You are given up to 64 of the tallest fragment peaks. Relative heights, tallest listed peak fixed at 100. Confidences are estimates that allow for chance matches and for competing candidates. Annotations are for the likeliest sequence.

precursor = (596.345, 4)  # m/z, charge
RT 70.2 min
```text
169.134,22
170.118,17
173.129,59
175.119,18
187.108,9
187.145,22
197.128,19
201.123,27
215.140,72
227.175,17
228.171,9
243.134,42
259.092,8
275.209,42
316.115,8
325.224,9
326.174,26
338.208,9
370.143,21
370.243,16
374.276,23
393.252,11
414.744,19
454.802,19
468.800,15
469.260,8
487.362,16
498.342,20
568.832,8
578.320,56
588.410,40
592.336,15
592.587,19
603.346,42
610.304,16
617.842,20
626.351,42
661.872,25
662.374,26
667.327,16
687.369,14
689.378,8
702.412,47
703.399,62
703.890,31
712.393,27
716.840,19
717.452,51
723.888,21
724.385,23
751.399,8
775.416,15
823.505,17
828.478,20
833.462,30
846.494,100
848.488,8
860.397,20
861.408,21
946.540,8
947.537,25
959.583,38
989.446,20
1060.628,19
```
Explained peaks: 169.134 -> int. PV-CO; 187.145 -> int. TL-CO; 197.128 -> int. PV; 215.140 -> int. TL; 228.171 -> int. VK; 243.134 -> int. EI; 259.092 -> int. EE; 275.209 -> y2; 316.115 -> int. AED; 325.224 -> int. KPV; 326.174 -> int. PVE; 370.243 -> b3; 374.276 -> y3; 414.744 -> y7-H2O 2+; 468.800 -> b8 2+; 487.362 -> y4; 498.342 -> b4; 568.832 -> b10 2+; 588.410 -> y5; 617.842 -> b11-NH3 2+; 626.351 -> b11 2+; 661.872 -> b12 2+; 662.374 -> b12 2+ isotope; 703.399 -> b19 3+; 703.890 -> b13-NH3 2+; 712.393 -> b13 2+; 717.452 -> y6; 723.888 -> y13 2+; 724.385 -> y13 2+ isotope; 823.505 -> b7; 828.478 -> y7-H2O; 833.462 -> b15 2+; 846.494 -> y7; 959.583 -> y8; 1060.628 -> y9
Interpretation: KLQKPVEIAEDATLEETLVKK (confidence 99%)
Modifications: none
Theoretical neutral mass: 2381.3417 Da
Share of listed intensity explained: 63%
Organism: Homo sapiens
Precursor neutral mass: 2381.351 Da
Stretches of unproven order: K1-Q3, P5-E7, A9-E10

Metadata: The sample material stems from Homo sapiens. Sample details: treatment: SP1 motif DNA; method: label-free; digestion: trypsin and LysC. Proteins were digested with trypsin. MS2 fragmentation method: HCD.